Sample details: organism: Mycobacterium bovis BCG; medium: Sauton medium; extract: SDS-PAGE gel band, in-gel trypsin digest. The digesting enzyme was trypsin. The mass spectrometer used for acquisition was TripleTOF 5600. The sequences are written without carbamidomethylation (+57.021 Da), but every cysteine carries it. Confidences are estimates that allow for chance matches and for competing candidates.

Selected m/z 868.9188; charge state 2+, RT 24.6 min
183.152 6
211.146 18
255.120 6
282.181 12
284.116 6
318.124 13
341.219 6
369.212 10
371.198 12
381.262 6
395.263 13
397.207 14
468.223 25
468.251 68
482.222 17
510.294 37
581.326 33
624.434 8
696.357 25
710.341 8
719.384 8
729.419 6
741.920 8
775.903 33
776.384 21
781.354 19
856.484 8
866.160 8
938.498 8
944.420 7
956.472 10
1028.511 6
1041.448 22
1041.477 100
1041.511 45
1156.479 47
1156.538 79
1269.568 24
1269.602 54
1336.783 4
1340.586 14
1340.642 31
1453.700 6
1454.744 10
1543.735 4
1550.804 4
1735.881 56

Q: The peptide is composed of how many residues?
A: The peptide is 15 residues long.

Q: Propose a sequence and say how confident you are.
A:
1. ADPLAIDPYAEVFCR, 99%

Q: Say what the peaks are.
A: 482.222 y3 | 710.341 y5 | 781.354 y6 | 944.420 y7 | 1041.477 y8 | 1269.602 y10 | 1340.642 y11 | 1453.700 y12 | 1550.804 y13 | 775.903 y13++ | 284.116 b3 | 397.207 b4 | 468.251 b5 | 581.326 b6 | 696.357 b7 | 956.472 b9 | 1156.538 b11 | 318.124 y2-NH3 | 938.498 b9-H2O | 369.212 a4 | 183.152 internal PL-CO | 211.146 internal PL | 282.181 internal PLA | 395.263 internal PLAI | 510.294 internal PLAID

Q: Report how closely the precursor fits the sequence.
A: Theoretical m/z = 868.9193, thus error = -0.5 ppm.

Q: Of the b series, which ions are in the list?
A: b3, b4, b5, b6, b7, b9 and b11.